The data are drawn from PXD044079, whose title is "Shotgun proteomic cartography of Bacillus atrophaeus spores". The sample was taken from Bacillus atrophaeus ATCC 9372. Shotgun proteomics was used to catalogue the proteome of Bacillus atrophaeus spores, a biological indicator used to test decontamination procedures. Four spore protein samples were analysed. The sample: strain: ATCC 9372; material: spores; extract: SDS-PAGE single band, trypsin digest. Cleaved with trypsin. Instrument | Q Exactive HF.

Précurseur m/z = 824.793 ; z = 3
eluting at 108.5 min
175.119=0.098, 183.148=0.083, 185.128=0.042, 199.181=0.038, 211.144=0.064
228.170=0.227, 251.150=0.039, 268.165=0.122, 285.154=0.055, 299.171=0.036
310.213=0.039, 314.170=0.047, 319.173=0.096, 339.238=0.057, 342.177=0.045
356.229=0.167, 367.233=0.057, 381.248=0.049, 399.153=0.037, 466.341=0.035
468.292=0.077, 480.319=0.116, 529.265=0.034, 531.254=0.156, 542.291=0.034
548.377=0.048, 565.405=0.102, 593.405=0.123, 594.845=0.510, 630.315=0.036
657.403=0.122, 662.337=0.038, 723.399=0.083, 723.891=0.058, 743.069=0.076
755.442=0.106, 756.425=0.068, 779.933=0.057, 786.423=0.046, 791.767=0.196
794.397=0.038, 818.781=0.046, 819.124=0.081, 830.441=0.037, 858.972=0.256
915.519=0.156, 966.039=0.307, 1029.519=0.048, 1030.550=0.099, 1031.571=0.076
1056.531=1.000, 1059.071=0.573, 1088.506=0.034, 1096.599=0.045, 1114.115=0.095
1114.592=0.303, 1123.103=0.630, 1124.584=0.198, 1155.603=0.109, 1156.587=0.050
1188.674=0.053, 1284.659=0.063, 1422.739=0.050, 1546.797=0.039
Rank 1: VKQGETLASIAADFRIDQAALVR (near certain, 99%)
Elemental formula: C108H182N32O34 | Protein match: Murein transglycosylase (BATR1942_04790, A0ABM5LVQ9) | Protein positions: 9-31 | Organism: Bacillus atrophaeus | Precursor neutral mass: 2471.357 Da
Fragment ions:
175.119: y1
657.403: y6
1188.674: y10
594.845: y10++
723.399: y13++
779.933: y14++
858.972: y16++
915.519: y17++
966.039: y18++
1030.550: y19++
1059.071: y20++
1123.103: y21++
791.767: y22+++
228.170: b2
356.229: b3
542.291: b5
756.425: b7
1114.592: y21-NH3++
211.144: b2-NH3
818.781: parent-H2O+++
819.124: parent-NH3+++
185.128: int(LA)